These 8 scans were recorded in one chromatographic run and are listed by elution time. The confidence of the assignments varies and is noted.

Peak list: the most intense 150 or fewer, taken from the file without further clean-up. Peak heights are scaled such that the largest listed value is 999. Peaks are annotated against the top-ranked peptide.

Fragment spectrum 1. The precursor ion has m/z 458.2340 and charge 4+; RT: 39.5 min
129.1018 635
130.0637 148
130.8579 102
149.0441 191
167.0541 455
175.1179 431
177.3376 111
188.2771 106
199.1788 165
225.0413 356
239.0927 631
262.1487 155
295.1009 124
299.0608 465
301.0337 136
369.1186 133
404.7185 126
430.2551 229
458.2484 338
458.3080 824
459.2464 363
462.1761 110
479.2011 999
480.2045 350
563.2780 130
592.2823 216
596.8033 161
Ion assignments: nothing assigned
Putative IDs: unassigned
Neutral mass: 1828.907 Da

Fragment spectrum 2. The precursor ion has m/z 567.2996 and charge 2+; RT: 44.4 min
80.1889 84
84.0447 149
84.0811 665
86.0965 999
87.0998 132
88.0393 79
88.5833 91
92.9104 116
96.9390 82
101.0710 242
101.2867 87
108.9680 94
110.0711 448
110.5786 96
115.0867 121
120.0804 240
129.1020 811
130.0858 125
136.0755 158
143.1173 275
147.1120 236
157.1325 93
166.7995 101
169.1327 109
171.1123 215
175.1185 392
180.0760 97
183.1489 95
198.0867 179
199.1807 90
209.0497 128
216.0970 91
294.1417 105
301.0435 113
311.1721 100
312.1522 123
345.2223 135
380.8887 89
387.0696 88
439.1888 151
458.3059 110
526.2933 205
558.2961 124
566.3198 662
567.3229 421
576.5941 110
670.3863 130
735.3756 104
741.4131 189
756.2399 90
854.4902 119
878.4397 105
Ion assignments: nothing assigned
Putative IDs: no peptide assigned
Neutral mass: 1132.585 Da

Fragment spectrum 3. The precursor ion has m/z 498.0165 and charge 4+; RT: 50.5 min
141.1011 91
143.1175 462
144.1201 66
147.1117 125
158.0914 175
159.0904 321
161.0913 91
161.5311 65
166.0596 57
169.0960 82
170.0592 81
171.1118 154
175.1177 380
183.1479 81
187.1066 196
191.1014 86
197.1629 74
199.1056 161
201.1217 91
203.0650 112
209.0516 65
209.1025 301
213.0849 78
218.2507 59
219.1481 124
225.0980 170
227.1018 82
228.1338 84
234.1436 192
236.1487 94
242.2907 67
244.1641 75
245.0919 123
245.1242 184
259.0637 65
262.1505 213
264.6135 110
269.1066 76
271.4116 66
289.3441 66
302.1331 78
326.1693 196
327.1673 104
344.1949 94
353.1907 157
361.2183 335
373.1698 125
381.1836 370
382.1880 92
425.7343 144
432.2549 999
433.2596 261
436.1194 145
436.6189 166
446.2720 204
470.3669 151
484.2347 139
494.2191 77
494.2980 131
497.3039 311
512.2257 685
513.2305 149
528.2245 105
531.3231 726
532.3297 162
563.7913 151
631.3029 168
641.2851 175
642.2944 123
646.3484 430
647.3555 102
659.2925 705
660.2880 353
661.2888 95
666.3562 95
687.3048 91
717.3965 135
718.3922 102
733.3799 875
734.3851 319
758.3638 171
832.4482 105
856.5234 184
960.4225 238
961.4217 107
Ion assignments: nothing assigned
Putative IDs: no peptide assigned
Neutral mass: 1988.037 Da
Several fragments fit a peptide of similar m/z: HSGVMFVSDVAVSR (3+, m/z 497.58): y1 175.12, b2 225.10, y2 262.15, y3 361.22, y4 432.25, b5 512.23, y5 531.32, y6 646.35, b6 659.29, y7 733.38, b7 758.36, y8 832.45, b9 960.42

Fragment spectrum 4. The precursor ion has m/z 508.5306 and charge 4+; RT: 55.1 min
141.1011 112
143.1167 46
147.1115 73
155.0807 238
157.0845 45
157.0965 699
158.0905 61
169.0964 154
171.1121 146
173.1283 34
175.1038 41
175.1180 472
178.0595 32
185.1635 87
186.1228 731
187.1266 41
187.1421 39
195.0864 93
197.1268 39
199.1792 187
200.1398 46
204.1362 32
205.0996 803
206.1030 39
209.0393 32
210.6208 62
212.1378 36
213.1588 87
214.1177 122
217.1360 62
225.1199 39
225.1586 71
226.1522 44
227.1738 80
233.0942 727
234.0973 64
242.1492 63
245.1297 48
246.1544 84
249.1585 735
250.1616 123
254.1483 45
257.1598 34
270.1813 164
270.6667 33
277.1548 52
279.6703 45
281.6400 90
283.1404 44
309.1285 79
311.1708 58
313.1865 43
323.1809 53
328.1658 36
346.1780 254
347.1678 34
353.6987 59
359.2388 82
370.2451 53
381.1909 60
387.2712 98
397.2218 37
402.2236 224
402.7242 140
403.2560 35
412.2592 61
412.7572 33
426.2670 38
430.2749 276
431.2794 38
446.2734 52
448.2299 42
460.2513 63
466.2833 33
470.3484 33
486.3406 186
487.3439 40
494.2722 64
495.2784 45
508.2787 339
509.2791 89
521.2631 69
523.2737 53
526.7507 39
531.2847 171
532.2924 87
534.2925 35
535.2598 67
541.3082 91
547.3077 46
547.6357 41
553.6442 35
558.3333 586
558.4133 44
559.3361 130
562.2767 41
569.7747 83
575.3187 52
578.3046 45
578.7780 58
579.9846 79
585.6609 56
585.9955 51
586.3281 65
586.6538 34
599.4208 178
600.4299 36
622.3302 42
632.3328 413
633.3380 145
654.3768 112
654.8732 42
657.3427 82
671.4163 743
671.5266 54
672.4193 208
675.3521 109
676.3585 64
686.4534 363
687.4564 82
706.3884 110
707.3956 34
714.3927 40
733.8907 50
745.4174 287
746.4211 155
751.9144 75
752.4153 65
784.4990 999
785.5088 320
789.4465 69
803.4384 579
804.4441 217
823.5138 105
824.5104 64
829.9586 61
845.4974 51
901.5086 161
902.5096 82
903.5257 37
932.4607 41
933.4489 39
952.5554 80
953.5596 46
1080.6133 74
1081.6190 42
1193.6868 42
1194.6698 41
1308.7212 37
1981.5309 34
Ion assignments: nothing assigned
Putative IDs: none found
Neutral mass: 2030.093 Da
Several fragments fit a peptide of similar m/z: IGVLTALGDR (2+, m/z 507.80): b2 171.11, y1 175.12, b3 270.18, y3 347.17, y4 460.25, y5 531.28, y6 632.33, y7 745.42, y9 901.51

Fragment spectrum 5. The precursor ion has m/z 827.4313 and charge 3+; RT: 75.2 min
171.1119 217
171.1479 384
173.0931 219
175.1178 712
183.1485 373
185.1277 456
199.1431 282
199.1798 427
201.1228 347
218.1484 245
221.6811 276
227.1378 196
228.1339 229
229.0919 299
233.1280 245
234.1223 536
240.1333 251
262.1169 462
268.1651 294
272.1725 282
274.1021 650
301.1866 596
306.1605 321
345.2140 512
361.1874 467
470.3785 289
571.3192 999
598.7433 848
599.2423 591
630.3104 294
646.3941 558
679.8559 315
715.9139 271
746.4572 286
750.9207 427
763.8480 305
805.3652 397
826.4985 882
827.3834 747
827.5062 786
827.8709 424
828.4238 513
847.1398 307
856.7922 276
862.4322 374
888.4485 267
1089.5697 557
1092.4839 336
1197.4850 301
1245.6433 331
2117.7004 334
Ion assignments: nothing assigned
Putative IDs: no confident match
Neutral mass: 2479.272 Da

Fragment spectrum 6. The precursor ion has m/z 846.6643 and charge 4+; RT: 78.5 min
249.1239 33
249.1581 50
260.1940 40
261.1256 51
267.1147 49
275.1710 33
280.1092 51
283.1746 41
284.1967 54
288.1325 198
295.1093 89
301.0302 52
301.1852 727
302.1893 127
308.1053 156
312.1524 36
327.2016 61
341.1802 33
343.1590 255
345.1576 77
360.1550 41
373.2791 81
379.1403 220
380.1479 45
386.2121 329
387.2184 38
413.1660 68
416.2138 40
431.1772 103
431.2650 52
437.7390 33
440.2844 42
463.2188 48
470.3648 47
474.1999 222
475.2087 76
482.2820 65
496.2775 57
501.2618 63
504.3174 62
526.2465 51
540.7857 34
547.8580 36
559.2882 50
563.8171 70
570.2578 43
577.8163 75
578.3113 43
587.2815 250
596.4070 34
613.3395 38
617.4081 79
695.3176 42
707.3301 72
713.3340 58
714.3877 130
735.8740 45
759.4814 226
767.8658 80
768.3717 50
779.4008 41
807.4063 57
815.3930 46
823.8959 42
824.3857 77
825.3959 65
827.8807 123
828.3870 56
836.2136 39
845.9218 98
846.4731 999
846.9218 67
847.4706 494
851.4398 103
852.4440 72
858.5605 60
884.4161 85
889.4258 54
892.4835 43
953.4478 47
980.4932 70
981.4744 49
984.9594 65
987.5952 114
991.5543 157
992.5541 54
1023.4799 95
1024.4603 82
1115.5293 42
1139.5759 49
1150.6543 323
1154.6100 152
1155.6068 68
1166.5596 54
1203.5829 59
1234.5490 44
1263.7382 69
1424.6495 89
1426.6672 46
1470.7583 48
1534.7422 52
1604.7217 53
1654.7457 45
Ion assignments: nothing assigned
Putative IDs: unknown
Neutral mass: 3382.628 Da
Several fragments fit a peptide of similar m/z: LPTKPNPSGVYIM(ox)FEGTPYAHLM(ox)VYQDPGK (4+, m/z 846.41): y3 301.19, y4 416.21, b4 440.28, b9 892.48, b10 991.55, y10 1203.58, y13 1534.74

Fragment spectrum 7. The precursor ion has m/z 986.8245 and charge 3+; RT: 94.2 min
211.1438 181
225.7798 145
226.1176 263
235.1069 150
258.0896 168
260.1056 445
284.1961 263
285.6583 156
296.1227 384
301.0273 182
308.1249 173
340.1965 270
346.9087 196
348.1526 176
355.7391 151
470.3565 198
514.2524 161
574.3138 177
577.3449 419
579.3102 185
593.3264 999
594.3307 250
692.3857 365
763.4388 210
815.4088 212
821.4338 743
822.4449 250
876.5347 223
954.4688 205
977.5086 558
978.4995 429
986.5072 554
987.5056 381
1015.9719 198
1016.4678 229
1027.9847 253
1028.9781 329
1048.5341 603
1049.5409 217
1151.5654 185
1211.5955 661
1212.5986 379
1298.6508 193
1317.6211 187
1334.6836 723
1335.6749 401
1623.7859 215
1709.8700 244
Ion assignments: nothing assigned
Putative IDs: unidentified
Neutral mass: 2957.452 Da

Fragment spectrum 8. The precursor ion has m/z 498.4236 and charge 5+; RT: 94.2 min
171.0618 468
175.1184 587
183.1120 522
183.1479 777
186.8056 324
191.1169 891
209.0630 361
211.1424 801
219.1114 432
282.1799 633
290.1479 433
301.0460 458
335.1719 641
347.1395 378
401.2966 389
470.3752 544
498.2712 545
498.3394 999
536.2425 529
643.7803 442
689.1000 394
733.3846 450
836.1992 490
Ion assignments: nothing assigned
Putative IDs: no confident match
Neutral mass: 2487.082 Da

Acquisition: Sample: Nitrospira moscoviensis. Experimental condition: run type: fraction series; strain: M-1; genome: NZ_CP011801.1; material: cells; medium: NOB mineral salts medium with nitrite; setting: membrane bioreactor, steady state; extract: soluble protein fraction, high pH reversed-phase fractionated; fraction: high pH fraction 6. The proteins were cleaved with trypsin. Instrument for these spectra: Q Exactive.